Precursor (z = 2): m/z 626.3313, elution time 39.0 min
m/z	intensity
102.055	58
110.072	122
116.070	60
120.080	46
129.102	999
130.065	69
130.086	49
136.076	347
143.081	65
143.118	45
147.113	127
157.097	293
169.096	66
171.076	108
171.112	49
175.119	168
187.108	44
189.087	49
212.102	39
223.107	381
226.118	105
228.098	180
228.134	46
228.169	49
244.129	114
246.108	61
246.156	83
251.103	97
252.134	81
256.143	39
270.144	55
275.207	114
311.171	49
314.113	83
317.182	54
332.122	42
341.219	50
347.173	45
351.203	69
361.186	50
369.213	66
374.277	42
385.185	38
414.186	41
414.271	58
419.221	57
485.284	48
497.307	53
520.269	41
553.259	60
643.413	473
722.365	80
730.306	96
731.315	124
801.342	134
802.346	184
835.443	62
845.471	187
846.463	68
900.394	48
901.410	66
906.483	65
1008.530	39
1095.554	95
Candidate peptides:
1. GVSYSDPATVKK	99%
Mass error: -2.1 ppm | Backbone bonds with an ion: 7 of 11 | From protein: Photosystem II CP47 reaction center protein (psbB, P56777) | Protein positions: 408-419 | Organism: Arabidopsis thaliana | Cleavage: one end was not made by the enzyme | Order not shown by the fragments: G1-V2, S5-D6, P7-T9
Interpreted peaks:
102.055	58	none
110.072	122	none
116.070	60	none
120.080	46	none
129.102	999	a2
130.065	69	none
130.086	49	y1-NH3
136.076	347	imm. Y
143.081	65	none
143.118	45	none
147.113	127	y1
157.097	293	b2
169.096	66	int(PA)
171.076	108	none
171.112	49	none
175.119	168	none
187.108	44	int(VS)
189.087	49	none
212.102	39	none
223.107	381	int(SY-CO)
226.118	105	b3-H2O
228.098	180	none
228.134	46	none
228.169	49	int(VK)
244.129	114	b3
246.108	61	none
246.156	83	none
251.103	97	int(SY)
252.134	81	int(PAT-H2O)
256.143	39	none
270.144	55	int(PAT)
275.207	114	y2
311.171	49	none
314.113	83	none
317.182	54	none
332.122	42	none
341.219	50	none
347.173	45	none
351.203	69	none
361.186	50	none
369.213	66	int(PATV)
374.277	42	y3
385.185	38	none
414.186	41	none
414.271	58	none
419.221	57	none
485.284	48	none
497.307	53	int(PATVK)
520.269	41	none
553.259	60	none
643.413	473	y6
722.365	80	none
730.306	96	none
731.315	124	none
801.342	134	none
802.346	184	none
835.443	62	none
845.471	187	y8
846.463	68	none
900.394	48	none
901.410	66	none
906.483	65	none
1008.530	39	y9
1095.554	95	none

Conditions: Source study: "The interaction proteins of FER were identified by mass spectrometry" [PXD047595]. The sample material stems from Arabidopsis thaliana. The sample: genotype: FER-GFP transgenic; treatment: FER-GFP pull-down. Enzyme: trypsin. For these measurements the instrument was Q Exactive Plus and fragmentation was done by HCD.